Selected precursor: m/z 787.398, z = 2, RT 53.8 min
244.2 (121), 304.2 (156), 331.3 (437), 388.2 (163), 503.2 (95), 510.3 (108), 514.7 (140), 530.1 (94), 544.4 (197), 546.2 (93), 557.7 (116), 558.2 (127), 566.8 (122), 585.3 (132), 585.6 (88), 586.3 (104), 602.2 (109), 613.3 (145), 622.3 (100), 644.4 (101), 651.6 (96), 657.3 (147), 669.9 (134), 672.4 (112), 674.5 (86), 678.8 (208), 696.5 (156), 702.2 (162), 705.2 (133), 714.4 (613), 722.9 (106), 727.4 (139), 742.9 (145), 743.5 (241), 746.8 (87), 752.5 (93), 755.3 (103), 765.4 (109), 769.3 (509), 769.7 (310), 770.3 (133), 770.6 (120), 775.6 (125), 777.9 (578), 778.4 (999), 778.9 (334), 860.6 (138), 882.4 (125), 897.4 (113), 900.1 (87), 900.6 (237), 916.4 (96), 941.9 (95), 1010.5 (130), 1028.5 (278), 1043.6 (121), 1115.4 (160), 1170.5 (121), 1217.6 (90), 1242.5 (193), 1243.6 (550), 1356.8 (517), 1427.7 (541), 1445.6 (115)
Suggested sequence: EAVREEWQSQLAK (secure, 99%)
Intensity explained: 43% | Bond coverage: 9 of 12 | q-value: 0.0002 | Neutral mass: 1572.781 Da | Order taken from the database: A2-E5
Marked peaks: y3 at 331.3; y5 at 546.2; y6 at 674.5; y7 at 860.6; y12^2 at 722.9; b5 at 585.3; b6 at 714.4; b7 at 900.6; b8 at 1028.5; b9 at 1115.4; b10 at 1243.6; b11 at 1356.8; b12 at 1427.7; b6-H2O at 696.5; b7-H2O at 882.4; b8-H2O at 1010.5; prec-H2O^2 at 778.4

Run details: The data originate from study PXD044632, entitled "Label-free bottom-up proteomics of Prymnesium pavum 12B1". This sample is of Prymnesium parvum origin. Sample details: strain: 12B1; material: lyophilized cell pellet; extract: tryptic peptides (urea/SDS lysate). For digestion, trypsin was used. Precursors were fragmented using CID; instrument: Orbitrap Fusion. Fragment tolerance: 0.5 m/z.